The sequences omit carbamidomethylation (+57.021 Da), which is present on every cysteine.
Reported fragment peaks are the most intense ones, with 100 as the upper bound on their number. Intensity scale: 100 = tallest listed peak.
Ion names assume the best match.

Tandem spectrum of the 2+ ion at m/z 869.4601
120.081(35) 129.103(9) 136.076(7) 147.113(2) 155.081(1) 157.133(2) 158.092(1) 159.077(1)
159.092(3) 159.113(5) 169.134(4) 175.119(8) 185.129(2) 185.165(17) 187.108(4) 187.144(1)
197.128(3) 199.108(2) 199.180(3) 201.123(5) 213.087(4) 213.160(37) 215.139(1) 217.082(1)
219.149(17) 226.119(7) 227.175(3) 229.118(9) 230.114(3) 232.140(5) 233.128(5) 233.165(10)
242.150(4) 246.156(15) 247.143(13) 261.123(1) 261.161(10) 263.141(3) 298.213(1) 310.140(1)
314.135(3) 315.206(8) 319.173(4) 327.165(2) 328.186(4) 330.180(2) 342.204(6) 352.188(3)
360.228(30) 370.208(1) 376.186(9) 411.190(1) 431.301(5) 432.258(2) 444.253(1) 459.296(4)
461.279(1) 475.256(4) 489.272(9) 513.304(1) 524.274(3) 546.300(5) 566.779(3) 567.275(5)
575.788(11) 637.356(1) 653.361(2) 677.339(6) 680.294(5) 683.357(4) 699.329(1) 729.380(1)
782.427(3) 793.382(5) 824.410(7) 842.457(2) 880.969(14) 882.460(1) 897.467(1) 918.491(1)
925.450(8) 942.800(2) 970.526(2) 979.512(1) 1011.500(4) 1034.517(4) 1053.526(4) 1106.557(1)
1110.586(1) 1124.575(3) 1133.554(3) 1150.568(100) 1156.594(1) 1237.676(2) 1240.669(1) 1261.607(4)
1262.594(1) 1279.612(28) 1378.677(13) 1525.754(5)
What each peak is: 175.119 is y1 +R; 232.140 is y2 +G; 319.173 is y3 +S; 432.258 is y4 +L; 546.300 is y5 +N; 677.339 is y6 +M; 824.410 is y7 +F; 925.450 is y8 +T; 1150.568 is y10 +PQ; 575.788 is y10 2+; 1279.612 is y11 +E; 1378.677 is y12 +V; 1525.754 is y13 +F; 213.160 is b2 +VL; 360.228 is b3 +F; 459.296 is b4 +V; 158.092 is y1-NH3; 566.779 is y10-H2O 2+; 567.275 is y10-NH3 2+; 1261.607 is y11-H2O; 1262.594 is y11-NH3; 897.467 is b8-NH3; 185.165 is a2; 431.301 is a4; 201.123 is LS internal; 219.149 is FV-CO internal; 226.119 is PQ internal; 229.118 is VE internal; 230.114 is QT internal; 233.165 is LF-CO internal; 247.143 is FV internal; 261.161 is LF internal; 327.165 is PQT internal; 376.186 is FVE internal; 489.272 is LFVE internal; 120.081 is imm(F)
Leading candidate: VLFVEPQTFMNLSGR
Match probability: 0.90
Chemical formula: C79H124N20O22S
Bonds covered: 12 of 14
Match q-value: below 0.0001
From protein: Peptidyl-tRNA hydrolase (pth, Q1D292)
Protein's organism: Myxococcus xanthus
Order not fixed by the main ion series: V1-L2, P6-Q7

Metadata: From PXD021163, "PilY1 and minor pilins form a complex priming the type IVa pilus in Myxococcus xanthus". Taxonomy: Myxococcus xanthus DK 1622. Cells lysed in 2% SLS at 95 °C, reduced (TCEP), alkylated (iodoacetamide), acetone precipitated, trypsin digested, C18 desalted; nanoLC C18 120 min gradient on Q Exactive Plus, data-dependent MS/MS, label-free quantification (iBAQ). Experimental condition: strain: DK1622 derivative. Digested with trypsin.